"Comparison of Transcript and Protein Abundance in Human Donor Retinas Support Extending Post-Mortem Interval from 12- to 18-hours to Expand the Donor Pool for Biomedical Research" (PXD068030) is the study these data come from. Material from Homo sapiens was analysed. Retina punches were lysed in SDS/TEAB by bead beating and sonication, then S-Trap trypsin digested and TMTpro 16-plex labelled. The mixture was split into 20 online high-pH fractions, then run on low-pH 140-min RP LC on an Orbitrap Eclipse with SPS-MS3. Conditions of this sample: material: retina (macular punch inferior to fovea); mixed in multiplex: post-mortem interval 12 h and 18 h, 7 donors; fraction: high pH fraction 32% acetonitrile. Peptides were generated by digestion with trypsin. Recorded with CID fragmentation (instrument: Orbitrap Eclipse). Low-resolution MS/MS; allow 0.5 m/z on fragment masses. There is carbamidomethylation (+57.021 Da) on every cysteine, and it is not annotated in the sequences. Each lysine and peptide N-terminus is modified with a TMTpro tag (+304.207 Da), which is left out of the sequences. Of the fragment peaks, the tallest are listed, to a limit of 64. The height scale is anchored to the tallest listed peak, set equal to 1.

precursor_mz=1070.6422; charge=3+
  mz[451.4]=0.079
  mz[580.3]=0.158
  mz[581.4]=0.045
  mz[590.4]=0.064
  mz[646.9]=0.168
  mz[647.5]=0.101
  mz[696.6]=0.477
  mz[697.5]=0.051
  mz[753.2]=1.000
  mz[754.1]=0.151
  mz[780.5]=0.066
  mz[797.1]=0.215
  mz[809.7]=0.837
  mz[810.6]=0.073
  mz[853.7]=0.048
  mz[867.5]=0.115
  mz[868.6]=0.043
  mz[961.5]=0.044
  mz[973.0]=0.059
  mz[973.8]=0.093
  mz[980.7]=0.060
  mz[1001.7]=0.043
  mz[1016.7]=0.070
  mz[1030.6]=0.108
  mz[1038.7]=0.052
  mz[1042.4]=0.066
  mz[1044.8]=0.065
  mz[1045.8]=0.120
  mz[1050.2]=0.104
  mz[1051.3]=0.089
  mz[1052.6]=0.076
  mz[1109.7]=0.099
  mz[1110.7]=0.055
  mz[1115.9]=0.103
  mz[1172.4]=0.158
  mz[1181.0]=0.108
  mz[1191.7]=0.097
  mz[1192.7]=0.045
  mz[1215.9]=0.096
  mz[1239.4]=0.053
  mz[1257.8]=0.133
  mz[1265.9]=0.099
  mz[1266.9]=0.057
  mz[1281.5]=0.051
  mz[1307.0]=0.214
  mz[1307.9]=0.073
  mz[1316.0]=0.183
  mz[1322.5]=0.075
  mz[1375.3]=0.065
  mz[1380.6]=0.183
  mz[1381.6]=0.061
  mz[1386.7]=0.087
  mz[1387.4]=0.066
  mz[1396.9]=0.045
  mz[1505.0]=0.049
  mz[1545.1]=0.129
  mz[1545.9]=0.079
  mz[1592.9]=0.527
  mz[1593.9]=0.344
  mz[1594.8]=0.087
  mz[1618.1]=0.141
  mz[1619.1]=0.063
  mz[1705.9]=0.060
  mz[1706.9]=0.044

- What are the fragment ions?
  451.4 → y1+
580.3 → y2+
780.5 → y4+
867.5 → y5+
980.7 → y6+
1109.7 → y7+
1592.9 → y12+
797.1 → y12++
1705.9 → y13+
853.7 → y13++
590.4 → b5++
646.9 → b6++
696.6 → b7++
1505.0 → b8+
753.2 → b8++
1618.1 → b9+
809.7 → b9++
1001.7 → b13++
1115.9 → b15++
1172.4 → b16++
1215.9 → b17++
1316.0 → b19++
1380.6 → b20++
1191.7 → y8-NH3+
1307.0 → b19-H2O++
1038.7 → a4+
1265.9 → y9+ or b18++
581.4 → y2+ isotope
868.6 → y5+ isotope
1110.7 → y7+ isotope
1192.7 → y8-NH3+ isotope
1593.9 → y12+ isotope
1619.1 → b9+ isotope
1706.9 → y13+ isotope

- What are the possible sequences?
  KELSLLVLLPDDGVELSTVEK
ID confidence: very high, 99%

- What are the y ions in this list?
  y1, y2, y4, y5, y6, y7, y12 and y13.

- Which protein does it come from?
  Serpin B9 (SERPINB9, P50453), residues 224 to 244.

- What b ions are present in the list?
  b5, b6, b7, b8, b9, b13, b15, b16, b17, b19 and b20.

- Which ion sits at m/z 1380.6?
  The peak at m/z 1380.6 is the ion b20++, which here means the first 20 residues (KELSLLVLLPDDGVELSTVE), charge 2+.